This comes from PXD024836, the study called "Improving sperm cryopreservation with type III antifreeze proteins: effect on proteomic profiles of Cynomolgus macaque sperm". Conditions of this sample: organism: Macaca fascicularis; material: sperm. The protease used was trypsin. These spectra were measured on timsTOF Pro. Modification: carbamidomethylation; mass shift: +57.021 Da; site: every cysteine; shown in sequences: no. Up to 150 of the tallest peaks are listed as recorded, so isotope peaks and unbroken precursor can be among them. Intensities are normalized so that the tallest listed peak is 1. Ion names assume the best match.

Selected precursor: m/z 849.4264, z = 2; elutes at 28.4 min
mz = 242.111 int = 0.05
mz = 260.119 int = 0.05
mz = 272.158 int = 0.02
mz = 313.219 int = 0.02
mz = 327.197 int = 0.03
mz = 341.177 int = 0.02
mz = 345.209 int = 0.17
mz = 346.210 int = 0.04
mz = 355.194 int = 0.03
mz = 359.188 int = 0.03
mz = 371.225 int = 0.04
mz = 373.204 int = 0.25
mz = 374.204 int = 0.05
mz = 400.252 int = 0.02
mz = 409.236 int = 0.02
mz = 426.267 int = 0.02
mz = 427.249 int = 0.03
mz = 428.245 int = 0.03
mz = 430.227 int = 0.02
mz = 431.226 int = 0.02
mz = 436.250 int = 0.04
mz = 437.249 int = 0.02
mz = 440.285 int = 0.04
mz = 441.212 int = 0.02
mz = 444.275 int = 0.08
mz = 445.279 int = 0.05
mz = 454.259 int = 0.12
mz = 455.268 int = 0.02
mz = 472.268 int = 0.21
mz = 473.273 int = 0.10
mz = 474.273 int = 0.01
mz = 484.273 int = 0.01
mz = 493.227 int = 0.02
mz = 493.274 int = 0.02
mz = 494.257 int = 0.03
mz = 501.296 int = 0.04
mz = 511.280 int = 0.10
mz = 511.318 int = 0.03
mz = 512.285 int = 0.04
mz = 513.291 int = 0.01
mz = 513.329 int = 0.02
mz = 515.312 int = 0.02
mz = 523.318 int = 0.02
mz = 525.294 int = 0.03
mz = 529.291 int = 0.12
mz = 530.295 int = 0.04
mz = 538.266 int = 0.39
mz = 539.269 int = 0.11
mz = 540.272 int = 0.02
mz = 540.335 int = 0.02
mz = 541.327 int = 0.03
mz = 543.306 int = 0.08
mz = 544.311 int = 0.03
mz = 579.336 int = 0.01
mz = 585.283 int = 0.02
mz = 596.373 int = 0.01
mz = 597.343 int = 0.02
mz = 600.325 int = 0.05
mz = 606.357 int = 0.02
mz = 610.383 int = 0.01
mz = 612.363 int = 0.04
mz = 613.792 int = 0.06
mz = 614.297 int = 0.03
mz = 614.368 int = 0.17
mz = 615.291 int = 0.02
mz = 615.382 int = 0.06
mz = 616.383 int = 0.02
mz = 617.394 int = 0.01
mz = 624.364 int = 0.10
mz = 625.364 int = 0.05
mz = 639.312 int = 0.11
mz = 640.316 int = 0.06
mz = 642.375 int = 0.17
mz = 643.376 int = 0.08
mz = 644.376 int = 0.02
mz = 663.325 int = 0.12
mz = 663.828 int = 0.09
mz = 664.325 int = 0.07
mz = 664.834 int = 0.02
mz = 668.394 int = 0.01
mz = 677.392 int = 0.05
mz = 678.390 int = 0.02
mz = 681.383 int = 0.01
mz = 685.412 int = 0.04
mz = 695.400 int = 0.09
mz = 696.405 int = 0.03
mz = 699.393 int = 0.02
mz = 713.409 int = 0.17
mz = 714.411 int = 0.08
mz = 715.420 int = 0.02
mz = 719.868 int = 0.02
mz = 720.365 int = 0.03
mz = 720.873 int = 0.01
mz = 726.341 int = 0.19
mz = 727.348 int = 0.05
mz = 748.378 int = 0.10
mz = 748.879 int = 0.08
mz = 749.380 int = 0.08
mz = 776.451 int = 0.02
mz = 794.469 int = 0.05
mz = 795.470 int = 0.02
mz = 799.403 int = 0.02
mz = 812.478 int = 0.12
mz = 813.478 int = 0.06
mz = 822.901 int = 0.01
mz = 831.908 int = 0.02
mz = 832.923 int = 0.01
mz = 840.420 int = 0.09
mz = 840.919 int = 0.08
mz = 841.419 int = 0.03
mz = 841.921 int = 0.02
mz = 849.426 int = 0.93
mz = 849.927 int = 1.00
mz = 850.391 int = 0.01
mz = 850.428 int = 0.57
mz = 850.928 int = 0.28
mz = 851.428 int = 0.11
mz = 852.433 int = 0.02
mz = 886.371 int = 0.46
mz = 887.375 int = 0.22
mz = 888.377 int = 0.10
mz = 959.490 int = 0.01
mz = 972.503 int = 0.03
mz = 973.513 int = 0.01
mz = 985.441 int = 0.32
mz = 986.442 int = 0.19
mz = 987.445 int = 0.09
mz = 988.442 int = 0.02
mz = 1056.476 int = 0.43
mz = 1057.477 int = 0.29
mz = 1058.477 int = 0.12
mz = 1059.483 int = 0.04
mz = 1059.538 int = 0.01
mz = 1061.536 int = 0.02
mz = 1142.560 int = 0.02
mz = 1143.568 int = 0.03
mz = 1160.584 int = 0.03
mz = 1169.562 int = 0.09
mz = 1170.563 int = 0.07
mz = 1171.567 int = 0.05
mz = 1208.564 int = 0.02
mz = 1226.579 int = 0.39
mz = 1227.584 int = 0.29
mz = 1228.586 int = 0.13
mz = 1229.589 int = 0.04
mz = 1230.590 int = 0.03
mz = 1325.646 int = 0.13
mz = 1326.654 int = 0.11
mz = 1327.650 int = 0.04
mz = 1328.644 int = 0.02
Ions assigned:
y3 441.21
y4 538.27
y5 639.31
y6 726.34
y7 886.37
y8 985.44
y8(2+) 493.23
y9 1056.48
y10 1169.56
y10(2+) 585.28
y11 1226.58
y11(2+) 613.79
y12 1325.65
y12(2+) 663.33
y13(2+) 719.87
y14(2+) 748.38
b3 260.12
b4 373.20
b5 472.27
b6 529.29
b7 642.38
b8 713.41
b9 812.48
b10 972.50
b11 1059.54
b12 1160.58
y11-H2O 1208.56
b3-H2O 242.11
b4-H2O 355.19
b5-H2O 454.26
b6-H2O 511.28
b7-H2O 624.36
b8-H2O 695.40
b9-H2O 794.47
a4 345.21
a5 444.28
a6 501.30
a8 685.41
precursor-H2O(2+) 840.42
precursor(2+) 849.43
TGL internal 272.16
GLVG internal 327.20
TGLV internal 371.23
a4 M+1 346.21
b4 M+1 374.20
a5 M+1 445.28
b5 M+1 473.27
b5 M+2 474.27
b6-H2O M+1 512.29
b6-H2O M+2 513.29
b6 M+1 530.30
y4 M+1 539.27
y4 M+2 540.27
y11(2+) M+1 614.30
b7-H2O M+1 625.36
y5 M+1 640.32
b7 M+1 643.38
b7 M+2 644.38
y12(2+) M+1 663.83
y12(2+) M+2 664.33
b8-H2O M+1 696.41
b8 M+1 714.41
b8 M+2 715.42
y13(2+) M+1 720.37
y13(2+) M+2 720.87
y6 M+1 727.35
y14(2+) M+1 748.88
y14(2+) M+2 749.38
b9-H2O M+1 795.47
b9 M+1 813.48
precursor-H2O(2+) M+1 840.92
precursor-H2O(2+) M+2 841.42
precursor-H2O(2+) M+3 841.92
precursor(2+) M+1 849.93
precursor(2+) M+2 850.43
precursor(2+) M+3 850.93
y7 M+1 887.38
y7 M+2 888.38
b10 M+1 973.51
y8 M+1 986.44
y8 M+2 987.45
y8 M+3 988.44
y9 M+1 1057.48
y9 M+2 1058.48
y9 M+3 1059.48
y10 M+1 1170.56
y10 M+2 1171.57
y11 M+1 1227.58
y11 M+2 1228.59
y11 M+3 1229.59
y12 M+1 1326.65
y12 M+2 1327.65
y12 M+3 1328.64
Putative IDs:
1) TTGLVGLAVCSTPHER (firm, 99%)
Mass error: -10.8 ppm
Explained intensity: 88%
Observed mass: 1696.838 Da
Stretches of unproven order: H14-R16